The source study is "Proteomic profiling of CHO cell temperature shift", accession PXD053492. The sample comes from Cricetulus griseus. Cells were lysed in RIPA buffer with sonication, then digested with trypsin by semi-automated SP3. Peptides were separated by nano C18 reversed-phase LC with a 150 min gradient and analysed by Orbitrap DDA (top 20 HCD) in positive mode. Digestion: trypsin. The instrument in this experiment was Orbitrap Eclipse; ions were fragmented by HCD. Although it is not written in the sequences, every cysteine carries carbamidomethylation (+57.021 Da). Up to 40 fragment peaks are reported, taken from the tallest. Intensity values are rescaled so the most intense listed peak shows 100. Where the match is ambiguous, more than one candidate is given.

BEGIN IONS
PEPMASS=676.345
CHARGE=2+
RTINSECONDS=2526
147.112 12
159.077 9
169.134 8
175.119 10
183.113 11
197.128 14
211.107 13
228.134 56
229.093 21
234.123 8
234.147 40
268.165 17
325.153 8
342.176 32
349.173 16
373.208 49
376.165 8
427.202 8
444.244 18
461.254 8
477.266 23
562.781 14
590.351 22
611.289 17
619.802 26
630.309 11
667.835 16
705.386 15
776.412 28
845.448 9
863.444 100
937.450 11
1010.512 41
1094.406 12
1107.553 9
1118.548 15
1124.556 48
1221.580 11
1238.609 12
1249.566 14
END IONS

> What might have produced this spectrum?
INNFSADIKDSK (firm)

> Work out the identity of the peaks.
* 147.112 = y1
* 159.077 = internal SA
* 211.107 = b2-NH3
* 228.134 = b2
* 229.093 = internal NN
* 234.147 = y2
* 325.153 = b3-NH3
* 342.176 = b3
* 349.173 = y3
* 444.244 = internal IKDS
* 477.266 = y4
* 562.781 = y10++
* 590.351 = y5
* 611.289 = y11-NH3++
* 619.802 = y11++
* 667.835 = p-NH3++
* 776.412 = y7
* 863.444 = y8
* 1010.512 = y9
* 1118.548 = b10
* 1124.556 = y10
* 1221.580 = y11-NH3
* 1238.609 = y11

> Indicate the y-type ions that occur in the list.
y1, y2, y3, y4, y5, y7, y8, y9, y10 and y11.

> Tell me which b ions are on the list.
b2, b3 and b10.